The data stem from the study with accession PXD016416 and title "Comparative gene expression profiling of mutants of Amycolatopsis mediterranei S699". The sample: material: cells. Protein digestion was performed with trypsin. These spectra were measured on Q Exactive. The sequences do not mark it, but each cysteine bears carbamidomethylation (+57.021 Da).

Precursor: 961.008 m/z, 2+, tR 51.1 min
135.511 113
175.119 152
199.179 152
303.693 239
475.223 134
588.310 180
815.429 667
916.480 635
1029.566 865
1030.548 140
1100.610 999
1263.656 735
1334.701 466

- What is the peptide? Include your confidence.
  1. LIDSSAAYALTGAVIANDR (prob. 99%)

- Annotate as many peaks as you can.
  {"175.119": "y1", "475.223": "y4", "588.310": "y5", "815.429": "y8", "916.480": "y9", "1029.566": "y10", "1100.610": "y11", "1263.656": "y12", "1334.701": "y13", "199.179": "a2"}